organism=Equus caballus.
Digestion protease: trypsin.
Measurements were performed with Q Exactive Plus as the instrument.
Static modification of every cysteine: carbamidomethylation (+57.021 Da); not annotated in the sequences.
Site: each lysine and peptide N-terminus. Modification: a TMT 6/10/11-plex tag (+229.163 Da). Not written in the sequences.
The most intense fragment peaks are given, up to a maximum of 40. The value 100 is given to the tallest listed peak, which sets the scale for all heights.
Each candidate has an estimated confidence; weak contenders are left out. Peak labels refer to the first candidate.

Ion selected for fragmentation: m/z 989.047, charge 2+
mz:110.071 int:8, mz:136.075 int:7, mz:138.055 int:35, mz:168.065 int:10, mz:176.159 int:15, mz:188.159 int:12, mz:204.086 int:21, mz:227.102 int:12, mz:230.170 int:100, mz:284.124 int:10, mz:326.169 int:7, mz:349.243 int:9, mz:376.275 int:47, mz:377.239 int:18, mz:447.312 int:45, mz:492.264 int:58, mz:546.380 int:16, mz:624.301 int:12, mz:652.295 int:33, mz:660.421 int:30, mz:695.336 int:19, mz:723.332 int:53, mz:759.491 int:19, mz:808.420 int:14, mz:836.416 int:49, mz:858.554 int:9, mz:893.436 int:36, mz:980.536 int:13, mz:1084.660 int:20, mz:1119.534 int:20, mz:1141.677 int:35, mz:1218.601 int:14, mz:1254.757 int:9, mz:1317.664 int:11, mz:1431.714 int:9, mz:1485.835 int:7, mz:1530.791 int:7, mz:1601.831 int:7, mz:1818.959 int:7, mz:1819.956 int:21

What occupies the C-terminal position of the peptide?
K, lysine.

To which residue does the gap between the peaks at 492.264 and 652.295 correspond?
The observed gap, 160.031, agrees with the residue mass of cysteine (C) with carbamidomethylation, 160.031.

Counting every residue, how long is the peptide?
Number of residues: 14.

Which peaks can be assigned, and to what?
- tag ion, 230.170
- b(2)+, 492.264
- b(4)+, 723.332
- b(5)+, 836.416
- y(1)+, 376.275
- y(2)+, 447.312
- b(6)+, 893.436
- y(9)+, 1141.677
- b(3)+, 652.295
- y(4)+, 660.421
- b(8)+, 1119.534
- y(8)+, 1084.660
- y(5)+, 759.491
- a(4)+, 695.336
- b(1)+, 377.239
- y(3)+, 546.380
- a(5)+, 808.420
- b(9)+, 1218.601
- precursor-NH3++, 980.536
- internal PE, 227.102
- a(3)+, 624.301
- b(10)+, 1317.664
- internal GPE, 284.124
- a(1)+, 349.243
- y(10)+, 1254.757
- b(11)+, 1431.714
- y(6)+, 858.554
- b(13)+, 1601.831
- internal PEV, 326.169
- y(12)+, 1485.835
- b(12)+, 1530.791

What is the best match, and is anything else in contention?
#1 FDCALGPEVVNVAK	99%

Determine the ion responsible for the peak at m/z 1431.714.
You are looking at b(11)+ at m/z 1431.714, which corresponds to the first 11 residues (FDCALGPEVVN), charge 1+.

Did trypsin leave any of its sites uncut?
There are none.

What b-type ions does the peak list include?
b1, b2, b3, b4, b5, b6, b8, b9, b10, b11, b12 and b13.

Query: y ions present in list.
y1, y2, y3, y4, y5, y6, y8, y9, y10 and y12.